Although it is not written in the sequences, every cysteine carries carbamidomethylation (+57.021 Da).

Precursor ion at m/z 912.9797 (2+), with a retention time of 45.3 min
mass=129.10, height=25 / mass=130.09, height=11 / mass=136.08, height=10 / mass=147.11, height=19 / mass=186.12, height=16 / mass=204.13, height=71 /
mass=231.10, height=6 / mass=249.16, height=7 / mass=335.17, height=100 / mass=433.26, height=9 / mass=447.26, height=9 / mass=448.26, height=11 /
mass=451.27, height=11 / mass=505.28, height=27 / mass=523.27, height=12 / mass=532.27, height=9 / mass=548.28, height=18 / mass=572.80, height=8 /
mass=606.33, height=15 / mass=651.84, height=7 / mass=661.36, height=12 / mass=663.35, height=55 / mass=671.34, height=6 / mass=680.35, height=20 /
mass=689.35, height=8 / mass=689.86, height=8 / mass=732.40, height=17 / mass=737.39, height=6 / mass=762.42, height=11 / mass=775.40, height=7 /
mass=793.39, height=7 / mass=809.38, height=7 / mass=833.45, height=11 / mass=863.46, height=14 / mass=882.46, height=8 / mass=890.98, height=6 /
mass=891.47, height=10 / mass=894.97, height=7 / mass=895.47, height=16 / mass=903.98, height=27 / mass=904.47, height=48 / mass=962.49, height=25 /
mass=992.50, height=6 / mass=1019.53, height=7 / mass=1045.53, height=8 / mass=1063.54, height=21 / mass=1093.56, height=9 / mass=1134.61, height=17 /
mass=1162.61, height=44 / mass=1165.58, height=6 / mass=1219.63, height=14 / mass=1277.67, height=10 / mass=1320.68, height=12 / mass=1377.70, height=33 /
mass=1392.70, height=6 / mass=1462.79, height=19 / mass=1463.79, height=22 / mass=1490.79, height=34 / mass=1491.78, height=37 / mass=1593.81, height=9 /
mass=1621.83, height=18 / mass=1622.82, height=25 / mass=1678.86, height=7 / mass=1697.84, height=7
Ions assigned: 147.11 y1, 204.13 y2, 335.17 y3, 448.26 y4, 505.28 y5, 606.33 y6, 663.35 y7, 762.42 y8, 863.46 y9, 992.50 y10, 1093.56 y11, 1277.67 y13, 1392.70 y14, 433.26 b3, 548.28 b4, 661.36 b5, 732.40 b6, 833.45 b7, 962.49 b8, 1063.54 b9, 532.27 b9^2, 1162.61 b10, 1219.63 b11, 1320.68 b12, 1377.70 b13, 689.35 b13^2, 1490.79 b14, 1621.83 b15, 1678.86 b16, 129.10 y1-H2O, 130.09 y1-NH3, 186.12 y2-H2O, 1045.53 b9-H2O, 523.27 b9-H2O^2, 572.80 b10-H2O^2, 651.84 b12-H2O^2, 680.35 b13-H2O^2, 249.16 a2, 1134.61 a10, 1462.79 a14, 903.98 precursor-H2O^2, 904.47 precursor-NH3^2, 231.10 int(TE), 136.08 imm Y, 1463.79 a14 isotope, 1491.78 b14 isotope, 1622.82 b15 isotope
Suggested sequence: YIRDIATETVGTGIMGK
Posterior probability: 99%
Mods: none | Molecular formula: C79H133N21O26S | Calculated monoisotopic mass: 1823.9451 Da | Share of listed intensity explained: 88% | Bond coverage: 14 of 16 | Protein: Inositol polyphosphate 5-phosphatase OCRL (OCRL, Q01968) | Protein positions: 335-351 | Organism: Homo sapiens | Observed mass: 1823.945 Da

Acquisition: The specimen is from Homo sapiens. Enzyme: trypsin. Fragmented by HCD.